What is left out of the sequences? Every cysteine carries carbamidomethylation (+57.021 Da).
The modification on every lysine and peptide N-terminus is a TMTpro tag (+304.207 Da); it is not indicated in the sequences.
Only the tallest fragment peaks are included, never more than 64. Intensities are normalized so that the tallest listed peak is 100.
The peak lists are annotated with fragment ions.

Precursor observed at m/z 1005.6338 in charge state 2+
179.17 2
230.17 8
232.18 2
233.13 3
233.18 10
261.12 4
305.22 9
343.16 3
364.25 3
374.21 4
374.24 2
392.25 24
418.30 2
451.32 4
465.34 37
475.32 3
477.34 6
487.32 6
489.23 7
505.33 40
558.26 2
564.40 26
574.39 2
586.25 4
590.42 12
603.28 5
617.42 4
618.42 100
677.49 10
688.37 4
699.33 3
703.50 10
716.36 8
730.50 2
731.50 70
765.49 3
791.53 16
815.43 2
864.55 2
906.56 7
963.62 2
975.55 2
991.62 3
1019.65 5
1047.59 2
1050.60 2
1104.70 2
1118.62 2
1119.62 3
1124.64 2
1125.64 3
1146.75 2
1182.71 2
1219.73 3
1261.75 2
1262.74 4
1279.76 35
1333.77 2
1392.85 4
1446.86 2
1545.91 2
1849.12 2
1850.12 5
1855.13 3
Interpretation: no peptide assigned

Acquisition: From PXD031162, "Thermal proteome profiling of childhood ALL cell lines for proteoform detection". Biological source: Homo sapiens. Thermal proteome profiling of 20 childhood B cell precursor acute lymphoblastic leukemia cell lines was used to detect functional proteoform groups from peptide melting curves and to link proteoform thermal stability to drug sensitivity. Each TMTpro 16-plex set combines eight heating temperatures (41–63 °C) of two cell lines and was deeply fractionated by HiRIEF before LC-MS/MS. Cells heated 3 min at 8 temperatures (41–63 °C), freeze-thaw lysis, soluble fraction digested with Lys-C/trypsin, TMTpro 16-plex labeled (two cell lines per set), HiRIEF fractionation (pI 3-10), nanoLC C18 on Q Exactive HF, DDA top5 HCD. Conditions of this sample: material: cells; health: childhood B cell precursor acute lymphoblastic leukemia; extract: soluble protein after heat treatment; fraction: 56. Cleavage enzyme: trypsin. Instrument: Q Exactive HF, HCD.